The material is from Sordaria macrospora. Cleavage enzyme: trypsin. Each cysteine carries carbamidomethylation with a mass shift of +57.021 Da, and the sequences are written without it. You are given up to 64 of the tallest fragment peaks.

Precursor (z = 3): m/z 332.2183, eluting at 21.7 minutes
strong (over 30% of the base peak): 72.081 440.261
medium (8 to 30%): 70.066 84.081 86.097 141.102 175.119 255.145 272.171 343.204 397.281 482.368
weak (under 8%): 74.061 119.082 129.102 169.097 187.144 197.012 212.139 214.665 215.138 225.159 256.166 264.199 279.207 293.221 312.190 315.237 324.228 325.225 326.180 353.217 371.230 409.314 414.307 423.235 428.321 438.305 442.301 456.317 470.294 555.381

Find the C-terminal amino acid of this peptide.
R, arginine.

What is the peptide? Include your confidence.
LKTLVPAPR
Confidence: 99%

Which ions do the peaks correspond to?
440.261 y(4)
72.081 immonium V
272.171 y(2)
86.097 immonium L/I
70.066 immonium P
255.145 y(2)-17
343.204 y(3)
84.081 immonium K-17
175.119 y(1)
141.102 int(PA-28)
169.097 int(PA)
215.138 int(TL)
456.317 b(4)
442.301 int(KTLV)
74.061 immonium T
187.144 int(TL-28)
438.305 b(4)-18
428.321 a(4)
423.235 y(4)-17
326.180 y(3)-17
325.225 b(3)-18
555.381 b(5)
225.159 b(2)-17
315.237 a(3)

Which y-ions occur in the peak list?
y1, y2, y3 and y4.